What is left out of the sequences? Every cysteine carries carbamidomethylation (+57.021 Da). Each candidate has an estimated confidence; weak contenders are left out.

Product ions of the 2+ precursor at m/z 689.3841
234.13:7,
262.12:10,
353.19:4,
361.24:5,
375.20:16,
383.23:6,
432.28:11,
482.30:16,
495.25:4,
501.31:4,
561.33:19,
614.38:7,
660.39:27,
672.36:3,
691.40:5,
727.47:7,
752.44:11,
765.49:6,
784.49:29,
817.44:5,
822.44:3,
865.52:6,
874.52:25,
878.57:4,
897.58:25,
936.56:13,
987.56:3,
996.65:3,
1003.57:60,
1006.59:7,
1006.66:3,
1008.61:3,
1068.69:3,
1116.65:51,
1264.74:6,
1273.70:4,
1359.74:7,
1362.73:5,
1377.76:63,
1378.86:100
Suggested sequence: NFIEK(hib)VEALTK - fairly high
PTMs: hydroxyisobutyrylation on K5 | Chemical formula: C63H104N14O20 | Monoisotopic mass: 1376.7551 Da | Error: -1.1 ppm | Backbone bonds with an ion: 7 of 10 | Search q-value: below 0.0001 | Measured neutral mass: 1376.754 Da
Matched peaks:
ion	m/z
a2+	234.13
b2+	262.12
y3+	361.24
b3+	375.20
y4+	432.28
y5+	561.33
y6+	660.39
b6+	817.44
y7+	874.52
y8+	1003.57
y9+	1116.65
parent+	1377.76

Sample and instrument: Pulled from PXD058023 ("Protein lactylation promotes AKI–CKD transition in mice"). Organism: Mus musculus. Conditions of this sample: material: kidney. Enzymatic digestion was performed using trypsin. The spectra were recorded on timsTOF Pro. Multiply charged fragments may be listed at their singly charged m/z, since the data were charge-deconvoluted.